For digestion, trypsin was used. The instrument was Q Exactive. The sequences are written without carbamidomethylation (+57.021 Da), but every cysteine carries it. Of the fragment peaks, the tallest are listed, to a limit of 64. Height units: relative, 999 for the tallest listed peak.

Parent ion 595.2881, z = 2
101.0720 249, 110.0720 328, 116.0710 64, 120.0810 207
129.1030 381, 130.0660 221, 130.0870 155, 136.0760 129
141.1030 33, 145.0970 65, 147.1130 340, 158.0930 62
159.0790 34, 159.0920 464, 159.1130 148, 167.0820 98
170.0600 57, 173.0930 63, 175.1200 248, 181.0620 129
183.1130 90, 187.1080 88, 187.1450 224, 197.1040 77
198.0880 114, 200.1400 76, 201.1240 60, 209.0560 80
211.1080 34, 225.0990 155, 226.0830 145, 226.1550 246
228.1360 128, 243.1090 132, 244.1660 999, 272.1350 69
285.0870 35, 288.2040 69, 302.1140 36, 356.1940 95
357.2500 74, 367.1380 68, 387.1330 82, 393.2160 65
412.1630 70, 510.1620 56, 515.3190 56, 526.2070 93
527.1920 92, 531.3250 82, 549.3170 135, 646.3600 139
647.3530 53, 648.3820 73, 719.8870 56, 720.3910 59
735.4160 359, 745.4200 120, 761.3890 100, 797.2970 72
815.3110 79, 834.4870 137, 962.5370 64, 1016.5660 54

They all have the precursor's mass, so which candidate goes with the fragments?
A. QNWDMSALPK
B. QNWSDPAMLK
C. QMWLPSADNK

A.

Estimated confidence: confident
Peak identities:
147.1130 y1+
244.1660 y2+
357.2500 y3+
515.3190 y5+
646.3600 y6+
761.3890 y7+
243.1090 b2+
129.1030 y1-H2O+
130.0870 y1-NH3+
226.1550 y2-H2O+
225.0990 b2-H2O+
226.0830 b2-NH3+
412.1630 b3-NH3+
526.2070 b4-H2O+
527.1920 b4-NH3+
815.3110 b7-H2O+
101.0720 a1+
159.0920 imm(W)